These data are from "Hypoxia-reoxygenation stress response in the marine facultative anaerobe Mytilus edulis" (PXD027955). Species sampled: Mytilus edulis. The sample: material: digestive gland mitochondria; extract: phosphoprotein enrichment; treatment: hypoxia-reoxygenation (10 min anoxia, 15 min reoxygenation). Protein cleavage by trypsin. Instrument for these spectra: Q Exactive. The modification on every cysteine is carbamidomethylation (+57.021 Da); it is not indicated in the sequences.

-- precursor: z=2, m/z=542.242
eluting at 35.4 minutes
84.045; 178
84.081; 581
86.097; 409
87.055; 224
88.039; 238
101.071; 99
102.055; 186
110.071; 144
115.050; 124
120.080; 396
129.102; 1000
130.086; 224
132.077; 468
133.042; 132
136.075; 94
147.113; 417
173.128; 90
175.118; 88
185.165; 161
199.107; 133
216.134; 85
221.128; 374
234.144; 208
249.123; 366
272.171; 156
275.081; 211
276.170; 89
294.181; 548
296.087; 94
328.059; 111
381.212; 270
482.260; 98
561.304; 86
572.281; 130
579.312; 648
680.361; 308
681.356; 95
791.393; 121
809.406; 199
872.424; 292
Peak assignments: y1 (147.11), y2 (234.14), y3 (381.21), y4 (482.26), y5 (579.31), y6 (680.36), y7 (809.41), b2 (275.08), y1-H2O (129.10), y1-NH3 (130.09), y2-H2O (216.13), y5-H2O (561.30), y7-H2O (791.39), a1 (87.06), E-H2O immonium (84.05), K-NH3 immonium (84.08), E immonium (102.06), F immonium (120.08), C(cam) immonium (133.04)
Peptide: NCETPTFSK [confident]
Mods: only the fixed ones; Theoretical neutral mass: 1082.4703 Da; Intensity explained: 56%; Bonds covered: 7 of 8; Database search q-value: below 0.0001; Protein: prostaglandin-endoperoxide synthase (MEDL_6265, A0A8S3Q8R8); Neutral mass: 1082.469 Da; Residues whose order the peaks leave open: N1-C2